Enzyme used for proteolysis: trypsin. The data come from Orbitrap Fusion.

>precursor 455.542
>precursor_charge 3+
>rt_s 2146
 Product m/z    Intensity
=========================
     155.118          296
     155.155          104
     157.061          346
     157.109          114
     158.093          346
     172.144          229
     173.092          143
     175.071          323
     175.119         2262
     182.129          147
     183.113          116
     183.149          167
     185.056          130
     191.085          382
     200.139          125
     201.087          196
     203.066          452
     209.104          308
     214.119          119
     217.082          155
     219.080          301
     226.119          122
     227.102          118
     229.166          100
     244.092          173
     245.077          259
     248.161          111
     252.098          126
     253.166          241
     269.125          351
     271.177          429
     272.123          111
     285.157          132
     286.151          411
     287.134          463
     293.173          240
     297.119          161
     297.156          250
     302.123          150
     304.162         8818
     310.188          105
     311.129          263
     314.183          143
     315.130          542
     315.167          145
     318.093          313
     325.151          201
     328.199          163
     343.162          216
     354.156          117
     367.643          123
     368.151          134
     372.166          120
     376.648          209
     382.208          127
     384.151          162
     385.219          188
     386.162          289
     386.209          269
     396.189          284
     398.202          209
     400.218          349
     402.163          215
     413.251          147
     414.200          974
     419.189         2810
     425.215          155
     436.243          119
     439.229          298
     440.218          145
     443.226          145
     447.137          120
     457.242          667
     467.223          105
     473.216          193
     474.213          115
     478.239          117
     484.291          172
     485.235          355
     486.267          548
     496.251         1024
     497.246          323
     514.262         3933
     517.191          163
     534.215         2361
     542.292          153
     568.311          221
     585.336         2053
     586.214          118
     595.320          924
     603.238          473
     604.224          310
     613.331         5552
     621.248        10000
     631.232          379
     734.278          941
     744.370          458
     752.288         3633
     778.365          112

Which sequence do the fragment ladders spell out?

The precursor has m/z 455.542 and charge 3+, which gives a neutral mass of 1363.604 Da.

Stepping through the y ions from the C-terminus, beginning from water plus a proton (19.018):
y1 175.119: +156.101 = R
y2 304.162: +129.043 = E
y3 419.189: +115.027 = D
y4 534.215: +115.026 = D
y5 621.248: +87.033 = S
y6 752.288: +131.040 = M
Last y ion to whole peptide (MH+): 612.32 = an unread stretch

The b series is read from the N-terminus and starts from a proton (1.007):
b2 200.139: +199.132 = possibly A + K
b3 271.177: +71.038 = A
b4 400.218: +129.041 = E
b5 457.242: +57.024 = G
b6 514.262: +57.020 = G
b7 613.331: +99.069 = V
b8 744.370: +131.039 = M

What the steps support is [199.132 Da]AEGGVMSDDER; they leave the rest open.

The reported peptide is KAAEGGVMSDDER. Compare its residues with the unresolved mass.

KA accounts for the 199.132 gap (calc. 199.132).
Whole peptide: calculated 1363.604 Da, measured 1363.604.

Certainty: very high
Marked peaks:
157.109,y1-H2O+
158.093,y1-NH3+
172.144,a2+
173.092,internal AE-CO
175.071,internal SD-CO
175.119,y1+
182.129,b2-H2O+
183.113,b2-NH3+
185.056,internal SD-H2O
191.085,internal MS-CO
200.139,b2+
201.087,internal AE
203.066,internal SD
214.119,internal GGV
217.082,internal DE-CO
219.080,internal MS
244.092,internal EGG
245.077,internal DE
253.166,b3-H2O+
271.177,b3+
272.123,internal AAE
286.151,y2-H2O+
287.134,y2-NH3+
302.123,y5-H2O++
304.162,y2+
311.129,y5++
315.130,internal AEGG
318.093,internal SDD
343.162,internal EGGV
367.643,y6-H2O++
376.648,y6++
382.208,b4-H2O+
400.218,b4+
402.163,y3-NH3+
419.189,y3+
439.229,b5-H2O+
440.218,b5-NH3+
447.137,internal SDDE
457.242,b5+
486.267,a6+
496.251,b6-H2O+
514.262,b6+
517.191,y4-NH3+
534.215,y4+
585.336,a7+
595.320,b7-H2O+
603.238,y5-H2O+
604.224,y5-NH3+
613.331,b7+
621.248,y5+
734.278,y6-H2O+
744.370,b8+
752.288,y6+